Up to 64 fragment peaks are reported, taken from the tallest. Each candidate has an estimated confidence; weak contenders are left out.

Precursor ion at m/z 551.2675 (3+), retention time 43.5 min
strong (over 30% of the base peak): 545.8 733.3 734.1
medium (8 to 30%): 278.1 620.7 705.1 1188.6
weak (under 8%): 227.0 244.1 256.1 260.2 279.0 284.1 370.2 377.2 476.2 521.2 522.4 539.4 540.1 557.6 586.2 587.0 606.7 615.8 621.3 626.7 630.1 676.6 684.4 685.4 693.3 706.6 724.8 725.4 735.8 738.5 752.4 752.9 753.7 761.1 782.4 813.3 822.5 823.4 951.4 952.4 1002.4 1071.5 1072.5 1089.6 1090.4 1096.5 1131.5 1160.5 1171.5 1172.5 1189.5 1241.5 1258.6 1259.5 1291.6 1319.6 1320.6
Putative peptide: WGGVRPGEEYGSVMK
How sure: 0.99
Chemical formula: C73H110N20O22S | Cleavages seen: 11 of 14 | Specificity: one end was not made by the enzyme | Residues the ladder does not order: P6-E8, M14-K15
Annotated peaks: y(2) +MK 278.1; y(3) +V 377.2; y(5) +GS 521.2; y(6) +Y 684.4; y(7) +E 813.3; y(10) +PGE 1096.5; y(11)^2 +R 626.7; y(12)^2 +V 676.6; y(13)^2 +G 705.1; y(14)^2 +G 733.3; b(2) +WG 244.1; b(10) 1131.5; b(11) +G 1188.6; y(2)-18 260.2; b(5)-17 539.4; y(6)+i 685.4; b(11)+i 1189.5

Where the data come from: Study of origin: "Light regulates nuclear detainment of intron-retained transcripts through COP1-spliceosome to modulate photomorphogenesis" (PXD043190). Source organism: Arabidopsis thaliana. Recorded for this sample: genotype: DCS5 overexpression (YFP tag); treatment: immunoprecipitation bait DCS5 (YFP tag). enzyme=trypsin. Instrument: Orbitrap Fusion (fragmentation by HCD). Fragment masses are of low resolution, good to about 0.5 m/z.